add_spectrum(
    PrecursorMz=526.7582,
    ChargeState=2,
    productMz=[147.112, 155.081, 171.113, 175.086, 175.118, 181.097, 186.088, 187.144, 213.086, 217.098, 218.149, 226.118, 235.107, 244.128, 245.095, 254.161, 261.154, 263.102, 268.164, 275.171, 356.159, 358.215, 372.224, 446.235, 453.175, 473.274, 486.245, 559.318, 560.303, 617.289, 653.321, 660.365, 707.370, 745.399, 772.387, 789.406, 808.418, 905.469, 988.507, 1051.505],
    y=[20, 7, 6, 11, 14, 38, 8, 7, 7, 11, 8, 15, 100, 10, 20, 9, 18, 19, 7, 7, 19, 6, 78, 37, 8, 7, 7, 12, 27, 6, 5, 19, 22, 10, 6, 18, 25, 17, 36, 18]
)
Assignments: 147.112 is y1 | 218.149 is y2 | 275.171 is y3 | 372.224 is y4 | 473.274 is y5 | 560.303 is y6 | 707.370 is y7 | 808.418 is y8 | 905.469 is y9 | 245.095 is b2 | 181.097 is b2-CH4SO | 617.289 is b6-CH4SO | 217.098 is a2 | 226.118 is int. PGA
Best candidate: M(ox)PTFSTPGAK
Confidence in the match: 99%
Not ruled out: nothing close
Calculated monoisotopic mass: 1051.5008 Da
Explained intensity: 42%
Cleavages seen: 9 of 9
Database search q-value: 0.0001
Protein match: Neuroblast differentiation-associated protein AHNAK (AHNAK, Q09666)
Neutral mass: 1051.502 Da
Order not shown by the fragments: none

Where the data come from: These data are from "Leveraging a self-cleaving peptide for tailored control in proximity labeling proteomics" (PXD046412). Sample species: Homo sapiens. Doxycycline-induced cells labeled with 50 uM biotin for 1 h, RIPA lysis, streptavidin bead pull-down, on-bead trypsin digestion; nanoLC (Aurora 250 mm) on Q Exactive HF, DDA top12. Sample details: material: cells; extract: streptavidin pull-down of biotinylated proteins. Protease: trypsin. Tandem mass spectra were obtained on Q Exactive HF. These are deconvoluted peaks, so an ion of higher charge, the precursor included, can appear at its 1+ m/z.